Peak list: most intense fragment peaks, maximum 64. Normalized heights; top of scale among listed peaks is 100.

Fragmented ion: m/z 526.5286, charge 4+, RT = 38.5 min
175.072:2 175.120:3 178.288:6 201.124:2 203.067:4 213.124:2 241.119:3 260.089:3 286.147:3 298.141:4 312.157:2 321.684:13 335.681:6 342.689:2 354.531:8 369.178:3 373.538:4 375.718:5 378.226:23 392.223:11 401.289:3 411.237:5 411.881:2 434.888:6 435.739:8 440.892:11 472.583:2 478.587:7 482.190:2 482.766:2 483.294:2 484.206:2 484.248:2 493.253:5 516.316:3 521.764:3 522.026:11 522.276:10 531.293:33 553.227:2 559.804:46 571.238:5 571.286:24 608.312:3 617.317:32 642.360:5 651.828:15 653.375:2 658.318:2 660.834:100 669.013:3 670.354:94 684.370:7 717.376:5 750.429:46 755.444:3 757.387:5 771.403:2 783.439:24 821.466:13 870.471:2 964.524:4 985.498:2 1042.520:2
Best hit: VE[+14.0157]RGDVISDGPE[+14.0157]APHDILR
Estimated confidence: 0.45
Not ruled out: VER[+14.0157]GDVISDGPE[+14.0157]APHDILR - 0.20; VERGD[+14.0157]VISDGPE[+14.0157]APHDILR - 0.20
The fragments leave the site open.
Source protein: DNA-directed RNA polymerase subunit beta' (rpoC, P0A8T8) | Location: 1204-1222
What each peak is for the leading candidate: 175.120 is y1 | 401.289 is y3 | 516.316 is y4 | 653.375 is y5 | 750.429 is y6 | 375.718 is y6(2+) | 821.466 is y7 | 411.237 is y7(2+) | 964.524 is y8 | 482.766 is y8(2+) | 531.293 is y9(2+) | 354.531 is y9(3+) | 559.804 is y10(2+) | 373.538 is y10(3+) | 617.317 is y11(2+) | 411.881 is y11(3+) | 660.834 is y12(2+) | 440.892 is y12(3+) | 717.376 is y13(2+) | 478.587 is y13(3+) | 571.286 is b5 | 286.147 is b5(2+) | 670.354 is b6 | 335.681 is b6(2+) | 783.439 is b7 | 392.223 is b7(2+) | 870.471 is b8 | 435.739 is b8(2+) | 985.498 is b9 | 493.253 is b9(2+) | 1042.520 is b10 | 521.764 is b10(2+) | 608.312 is y11-H2O(2+) | 651.828 is y12-H2O(2+) | 484.248 is b9-H2O(2+) | 642.360 is a6 | 755.444 is a7 | 522.026 is p-H2O(4+) | 522.276 is p-NH3(4+) | 175.072 is internal SD-CO | 201.124 is internal IS | 203.067 is internal SD | 213.124 is internal PE[+14.0157]-CO | 241.119 is internal PE[+14.0157] | 260.089 is internal SDG | 298.141 is internal GPE[+14.0157] | 312.157 is internal PE[+14.0157]A | 369.178 is internal GPE[+14.0157]A

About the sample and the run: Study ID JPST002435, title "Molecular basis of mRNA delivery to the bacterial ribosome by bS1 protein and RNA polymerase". The sample analysed here came from Escherichia coli. The digesting enzyme was trypsin. Instrument and fragmentation method: Orbitrap Fusion Lumos, HCD.